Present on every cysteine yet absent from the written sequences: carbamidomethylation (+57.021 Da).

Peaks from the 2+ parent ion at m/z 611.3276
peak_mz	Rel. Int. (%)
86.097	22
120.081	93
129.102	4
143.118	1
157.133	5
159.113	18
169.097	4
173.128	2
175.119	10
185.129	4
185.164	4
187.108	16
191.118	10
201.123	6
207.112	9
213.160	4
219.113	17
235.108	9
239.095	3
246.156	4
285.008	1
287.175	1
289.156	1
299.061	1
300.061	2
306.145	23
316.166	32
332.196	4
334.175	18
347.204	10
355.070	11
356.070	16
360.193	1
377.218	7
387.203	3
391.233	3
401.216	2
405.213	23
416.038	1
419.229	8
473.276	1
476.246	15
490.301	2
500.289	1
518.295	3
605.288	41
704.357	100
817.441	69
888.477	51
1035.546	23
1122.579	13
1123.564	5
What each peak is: 704.36 -> y6+, 120.08 -> imm F, 817.44 -> y7+, 888.48 -> y8+, 605.29 -> y5+, 316.17 -> b3-H2O+, 405.21 -> b4+, 306.15 -> SFA internal, 1035.55 -> y9+, 86.10 -> imm L/I, 159.11 -> a2+, 334.18 -> b3+, 219.11 -> FA internal, 187.11 -> b2+, 476.25 -> y4+, 1122.58 -> y10+, 175.12 -> y1+, 191.12 -> FA-CO internal, 347.20 -> y3+, 207.11 -> SF-CO internal, 235.11 -> SF internal, 419.23 -> SFAI internal, 377.22 -> a4+, 157.13 -> AI-CO internal, 246.16 -> y2+, 213.16 -> IV internal, 185.13 -> AI internal, 169.10 -> b2-H2O+, 332.20 -> FAI internal, 185.16 -> IV-CO internal, 518.30 -> b5+, 387.20 -> b4-H2O+, 490.30 -> a5+, 500.29 -> b5-H2O+
Candidate: VSFAIVEETAR
Probability: 99%
Alternative assignments: nothing close
PTMs: none
Elemental formula: C54H88N14O18
Theoretical neutral mass: 1220.6401 Da
Mass error: +0.4 ppm
Matched intensity: 91%
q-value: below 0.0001
Source protein: Pyridoxal 5'-phosphate synthase subunit PdxS (pdxS, A0A060HUX4)
Protein's organism: Nitrososphaera viennensis
Neutral mass: 1220.641 Da
Stretches of unproven order: none

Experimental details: Species sampled: Nitrososphaera viennensis EN76. Sample conditions: strain: EN76; material: cells; treatment: copper limitation (TETA chelator); time: 13 days; extract: TRIzol protein extract. The digestion used trypsin. Mass spectrometer used: Q Exactive Plus. These are deconvoluted peaks, so an ion of higher charge, the precursor included, can appear at its 1+ m/z.